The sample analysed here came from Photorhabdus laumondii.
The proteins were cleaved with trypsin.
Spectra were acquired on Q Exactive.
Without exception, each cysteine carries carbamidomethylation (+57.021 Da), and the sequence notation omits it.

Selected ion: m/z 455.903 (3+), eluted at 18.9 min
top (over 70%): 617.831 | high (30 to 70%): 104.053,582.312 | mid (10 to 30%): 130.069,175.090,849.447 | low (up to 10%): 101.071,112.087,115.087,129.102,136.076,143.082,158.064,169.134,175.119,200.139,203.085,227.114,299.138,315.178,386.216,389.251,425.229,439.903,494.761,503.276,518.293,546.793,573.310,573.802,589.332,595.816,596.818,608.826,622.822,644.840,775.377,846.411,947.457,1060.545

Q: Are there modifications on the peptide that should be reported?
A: Negative.

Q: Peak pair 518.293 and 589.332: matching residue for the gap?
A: The spacing comes out at 71.039. That corresponds to alanine (A), residue mass 71.037.

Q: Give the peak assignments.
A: 104.053 = immonium M, 112.087 = immonium R-NH3, 115.087 = internal AA-CO, 136.076 = immonium Y, 143.082 = internal AA, 175.090 = a2, 175.119 = y1, 203.085 = b2, 315.178 = internal ASR, 386.216 = internal AASR, 389.251 = y3, 425.229 = y7++, 494.761 = y8-NH3++, 503.276 = y8++, 518.293 = y4, 546.793 = y9++, 573.310 = y10-H2O++, 573.802 = y10-NH3++, 582.312 = y10++, 589.332 = y5, 608.826 = y11-H2O++, 617.831 = y11++, 849.447 = y7

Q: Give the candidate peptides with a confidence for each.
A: MAASRPYAETIR
Est. probability: 99%

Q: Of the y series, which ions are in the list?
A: y1, y3, y4, y5, y7, y8, y9, y10 and y11.